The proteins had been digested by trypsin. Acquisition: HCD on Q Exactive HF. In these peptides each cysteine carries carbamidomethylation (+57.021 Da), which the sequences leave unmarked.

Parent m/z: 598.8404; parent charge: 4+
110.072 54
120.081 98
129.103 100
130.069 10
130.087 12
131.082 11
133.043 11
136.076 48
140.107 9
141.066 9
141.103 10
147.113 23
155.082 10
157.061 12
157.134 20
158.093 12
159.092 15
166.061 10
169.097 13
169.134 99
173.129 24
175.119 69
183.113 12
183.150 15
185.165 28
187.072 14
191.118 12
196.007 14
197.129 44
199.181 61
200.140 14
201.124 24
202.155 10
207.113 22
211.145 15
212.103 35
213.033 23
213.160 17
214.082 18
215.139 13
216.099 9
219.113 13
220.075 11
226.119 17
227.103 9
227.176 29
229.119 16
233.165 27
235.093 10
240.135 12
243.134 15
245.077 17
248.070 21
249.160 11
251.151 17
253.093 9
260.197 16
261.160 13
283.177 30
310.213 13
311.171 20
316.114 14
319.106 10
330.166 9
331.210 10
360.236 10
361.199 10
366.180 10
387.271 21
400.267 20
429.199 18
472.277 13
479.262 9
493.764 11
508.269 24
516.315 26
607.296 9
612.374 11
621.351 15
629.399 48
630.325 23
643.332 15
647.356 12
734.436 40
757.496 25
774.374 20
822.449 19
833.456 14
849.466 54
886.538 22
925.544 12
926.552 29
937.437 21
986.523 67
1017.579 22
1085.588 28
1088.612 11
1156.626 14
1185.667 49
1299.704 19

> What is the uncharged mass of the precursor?
Evaluating 4 × (m/z − 1.00728) gives 2391.332 Da.

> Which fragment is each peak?
175.119  y1
1185.667  y10
629.399  y5
212.103  b3
283.177  a4
516.315  y4
757.496  y6
1017.579  y8
886.538  y7
387.271  y3
311.171  b4
1299.704  y11
158.093  y1-NH3
612.374  y5-NH3
1088.612  y9

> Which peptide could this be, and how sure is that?
GGPVILADEIKNPAMEKLELVR
Probability correct: 0.99

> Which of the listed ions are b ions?
b3 and b4.

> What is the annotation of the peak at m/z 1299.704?
The signal at m/z 1299.704 corresponds to y11, namely the last 11 residues (NPAMEKLELVR), charge 1+.

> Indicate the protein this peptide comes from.
Arfaptin-1 (Arfip1, G5E8V9), residues 108 to 129.

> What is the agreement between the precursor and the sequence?
By calculation the m/z is 598.8372, which means an error of +5.4 ppm.